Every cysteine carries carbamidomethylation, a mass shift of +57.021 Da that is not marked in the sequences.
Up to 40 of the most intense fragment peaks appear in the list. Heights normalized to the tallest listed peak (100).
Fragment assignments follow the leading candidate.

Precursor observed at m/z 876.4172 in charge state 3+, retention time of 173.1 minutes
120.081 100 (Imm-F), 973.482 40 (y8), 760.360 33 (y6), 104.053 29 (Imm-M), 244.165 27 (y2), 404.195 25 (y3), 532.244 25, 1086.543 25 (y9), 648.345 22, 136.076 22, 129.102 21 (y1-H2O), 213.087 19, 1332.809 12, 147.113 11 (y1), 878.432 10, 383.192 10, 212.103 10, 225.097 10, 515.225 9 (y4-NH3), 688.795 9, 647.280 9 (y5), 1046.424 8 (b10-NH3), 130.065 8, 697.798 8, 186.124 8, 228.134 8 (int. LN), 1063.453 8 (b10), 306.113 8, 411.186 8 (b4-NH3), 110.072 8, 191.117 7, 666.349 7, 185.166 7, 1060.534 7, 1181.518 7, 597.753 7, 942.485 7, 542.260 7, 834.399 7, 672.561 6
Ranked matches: {"QEGIATSDNFMQAFLNVLDQCPK via the M+1 peak": "high, 90%"}
PTMs: only the fixed ones; Formula: C113H176N30O38S2; Share of listed intensity explained: 58%; Observed mass: 2626.230 Da (M+1 peak); Stretches of unproven order: Q1-F10, M11-F14, N16-V17, D19-Q20

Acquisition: The sample material stems from Homo sapiens. Recorded for this sample: strain: primary erythroid progenitor (CFU-E) cells; material: whole cell lysate; clinical group: healthy donor; treatment: unstimulated, growth factor deprived; method: label-free LC-MS/MS, Q Exactive. Proteins were proteolysed with trypsin. Fragmentation technique: HCD.